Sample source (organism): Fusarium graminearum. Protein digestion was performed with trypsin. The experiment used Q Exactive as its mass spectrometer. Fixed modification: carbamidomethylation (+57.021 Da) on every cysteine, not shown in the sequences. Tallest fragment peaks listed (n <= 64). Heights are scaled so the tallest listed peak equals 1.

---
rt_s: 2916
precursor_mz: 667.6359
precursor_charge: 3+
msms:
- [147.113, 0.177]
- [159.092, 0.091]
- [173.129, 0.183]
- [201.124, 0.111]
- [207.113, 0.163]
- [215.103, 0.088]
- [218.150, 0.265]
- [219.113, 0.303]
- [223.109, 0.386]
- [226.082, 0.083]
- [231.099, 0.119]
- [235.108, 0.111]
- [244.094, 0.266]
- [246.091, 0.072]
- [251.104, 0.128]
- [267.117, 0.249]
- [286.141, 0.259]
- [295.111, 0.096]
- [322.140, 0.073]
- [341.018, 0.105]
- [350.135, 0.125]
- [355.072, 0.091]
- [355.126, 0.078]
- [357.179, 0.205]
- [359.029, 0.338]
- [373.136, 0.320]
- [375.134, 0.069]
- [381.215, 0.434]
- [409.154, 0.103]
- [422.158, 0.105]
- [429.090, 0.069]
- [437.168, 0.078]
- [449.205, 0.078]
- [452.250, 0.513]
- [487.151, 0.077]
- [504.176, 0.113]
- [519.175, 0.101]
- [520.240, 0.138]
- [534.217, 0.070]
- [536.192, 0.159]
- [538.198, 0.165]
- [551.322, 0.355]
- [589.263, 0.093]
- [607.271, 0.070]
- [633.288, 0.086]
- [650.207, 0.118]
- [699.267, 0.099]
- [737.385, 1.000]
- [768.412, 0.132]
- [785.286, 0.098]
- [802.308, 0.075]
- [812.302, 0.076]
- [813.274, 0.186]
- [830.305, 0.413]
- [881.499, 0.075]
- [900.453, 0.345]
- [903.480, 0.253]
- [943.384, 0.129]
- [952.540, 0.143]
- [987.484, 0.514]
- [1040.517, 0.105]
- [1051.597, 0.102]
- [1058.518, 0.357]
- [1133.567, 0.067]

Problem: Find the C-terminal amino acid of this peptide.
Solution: The residue is lysine (K).

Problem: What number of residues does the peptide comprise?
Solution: 17 residues in total.

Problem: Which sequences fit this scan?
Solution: YMNEEYIASYADVAYAK
Conf.: 99%
Lower-ranked matches: none

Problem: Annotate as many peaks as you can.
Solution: y1 = 147.113 | y2 = 218.150 | y3 = 381.215 | y4 = 452.250 | y5 = 551.322 | y7 = 737.385 | y8 = 900.453 | y9 = 987.484 | y10 = 1058.518 | b2 = 295.111 | b3 = 409.154 | b4 = 538.198 | b6 = 830.305 | b7 = 943.384 | y2-NH3 = 201.124 | y10-H2O = 1040.517 | b6-H2O = 812.302 | b6-NH3 = 813.274 | a2 = 267.117 | a6 = 802.308 | internal YA-CO = 207.113 | internal DV = 215.103 | internal SY-CO = 223.109 | internal NE-H2O = 226.082 | internal YA = 235.108 | internal NE = 244.094 | internal MN = 246.091 | internal SY = 251.104 | internal ADV = 286.141 | internal ASY = 322.140 | internal YAD = 350.135 | internal NEE-H2O = 355.126 | internal ADVA = 357.179 | internal NEE = 373.136 | internal MNE = 375.134 | internal EEY = 422.158 | internal SYAD = 437.168 | internal YADV = 449.205 | internal MNEE = 504.176

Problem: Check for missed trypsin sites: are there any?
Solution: Missed cleavages: none.

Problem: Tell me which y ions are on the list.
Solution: y1, y2, y3, y4, y5, y7, y8, y9 and y10.

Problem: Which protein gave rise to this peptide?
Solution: Cytochrome b-c1 complex subunit 2, mitochondrial (MDCFG202_LOCUS496216, A0A9N8RMH3, Gibberella zeae), residues 196 to 212 (other genes whose proteins hold it: 1).

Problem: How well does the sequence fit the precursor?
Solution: Error in ppm: -0.7 (calculated m/z 667.6364).